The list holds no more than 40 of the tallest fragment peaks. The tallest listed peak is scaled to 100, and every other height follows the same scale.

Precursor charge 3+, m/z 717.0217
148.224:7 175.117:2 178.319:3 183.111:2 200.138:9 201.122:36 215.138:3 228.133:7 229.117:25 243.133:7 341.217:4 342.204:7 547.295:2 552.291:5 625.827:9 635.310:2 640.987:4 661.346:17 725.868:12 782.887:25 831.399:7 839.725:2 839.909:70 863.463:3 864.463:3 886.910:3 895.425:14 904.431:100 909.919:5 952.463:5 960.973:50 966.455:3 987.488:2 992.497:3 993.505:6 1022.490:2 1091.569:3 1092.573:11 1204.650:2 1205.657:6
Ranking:
#1 DLLENNEAFVAASVESERR (confidence 0.99)
PTMs: none | Elemental formula: C90H145N27O34 | Monoisotopic mass: 2148.0447 Da | Error: -0.7 ppm | Share of listed intensity explained: 82% | Cleavages seen: 10 of 18 | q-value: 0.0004 | Neutral mass: 2148.043 Da
Fragment annotation: 175.117 is y1, 201.122 is a2, 215.138 is int LE-CO, 229.117 is b2, 243.133 is int LE, 342.204 is b3, 547.295 is y4, 552.291 is y10++, 625.827 is y11++, 640.987 is y17+++, 661.346 is y12++, 725.868 is y13++, 782.887 is y14++, 831.399 is y15-NH3++, 839.909 is y15++, 895.425 is y16-H2O++, 904.431 is y16++, 952.463 is y17-NH3++, 960.973 is y17++, 987.488 is y9-NH3

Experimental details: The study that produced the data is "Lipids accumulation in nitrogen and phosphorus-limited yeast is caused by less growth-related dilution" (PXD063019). Species listed for the study: Yarrowia lipolytica and Rhodotorula toruloides. Recorded for this sample: strain: IFO0880; material: cells; method: label-free data-dependent acquisition, Orbitrap Fusion Lumos. The digesting enzyme was trypsin. MS2 fragmentation method: HCD.